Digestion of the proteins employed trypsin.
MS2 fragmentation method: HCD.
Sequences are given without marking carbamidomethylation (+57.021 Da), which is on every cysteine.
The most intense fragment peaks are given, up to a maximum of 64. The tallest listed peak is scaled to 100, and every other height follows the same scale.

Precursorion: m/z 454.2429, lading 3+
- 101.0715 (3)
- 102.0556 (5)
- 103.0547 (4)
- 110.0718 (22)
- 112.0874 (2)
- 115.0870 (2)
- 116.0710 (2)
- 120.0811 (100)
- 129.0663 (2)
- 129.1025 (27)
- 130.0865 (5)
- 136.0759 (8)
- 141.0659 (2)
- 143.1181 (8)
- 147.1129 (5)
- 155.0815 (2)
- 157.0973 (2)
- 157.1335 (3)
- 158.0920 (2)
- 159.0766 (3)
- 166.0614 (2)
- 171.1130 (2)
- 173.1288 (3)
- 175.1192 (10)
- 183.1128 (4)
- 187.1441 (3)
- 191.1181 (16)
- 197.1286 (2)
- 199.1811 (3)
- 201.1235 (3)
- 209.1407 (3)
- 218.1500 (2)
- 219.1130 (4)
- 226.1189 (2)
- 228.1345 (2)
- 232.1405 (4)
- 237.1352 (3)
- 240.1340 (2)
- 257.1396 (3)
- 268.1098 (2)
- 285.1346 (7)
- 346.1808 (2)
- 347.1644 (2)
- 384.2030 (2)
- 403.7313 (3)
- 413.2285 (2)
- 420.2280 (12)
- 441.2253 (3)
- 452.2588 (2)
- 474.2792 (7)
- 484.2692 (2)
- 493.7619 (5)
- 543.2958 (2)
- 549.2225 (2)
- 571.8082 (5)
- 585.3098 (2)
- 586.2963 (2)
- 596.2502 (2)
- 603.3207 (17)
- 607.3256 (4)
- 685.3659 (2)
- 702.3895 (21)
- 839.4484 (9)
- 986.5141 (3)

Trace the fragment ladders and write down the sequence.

Precursor (3+) at m/z 454.2429: neutral mass 1359.707 Da.

y series, read from the C-terminus, beginning at water plus a proton (19.018):
y1 175.1192: +156.1014 = R
y2 232.1405: +57.0213 = G
y3 346.1808: +114.0403 = N
y4 474.2792: +128.0984 = K
y5 603.3207: +129.0415 = E
y6 702.3895: +99.0688 = V
y7 839.4484: +137.0589 = H
y8 986.5141: +147.0657 = F
Difference between MH+ and the last y ion: 374.20 = a gap, left open

Combined: [374.20]FHVEKNGR. These steps give only the mass of each gap.

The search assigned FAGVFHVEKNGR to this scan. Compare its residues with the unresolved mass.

374.20 = FAGV (calculated 374.195)
Whole peptide: calculated 1359.705 Da, measured 1359.707.

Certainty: 0.99
Peak assignments: 175.1192 y1; 232.1405 y2; 346.1808 y3; 474.2792 y4; 603.3207 y5; 702.3895 y6; 839.4484 y7; 420.2280 y7^2; 986.5141 y8; 493.7619 y8^2; 543.2958 y9^2; 571.8082 y10^2; 607.3256 y11^2; 219.1130 b2; 158.0920 y1-NH3; 585.3098 y5-H2O; 586.2963 y5-NH3; 685.3659 y6-NH3; 191.1181 a2; 101.0715 internal AG-CO; 129.0663 internal AG; 129.1025 internal GV-CO; 157.0973 internal GV; 209.1407 internal HV-CO; 228.1345 internal AGV; 237.1352 internal HV; 257.1396 internal FH-CO; 285.1346 internal FH; 384.2030 internal VFH; 441.2253 internal GVFH; 102.0556 immonium E; 110.0718 immonium H; 112.0874 immonium R-NH3; 120.0811 immonium F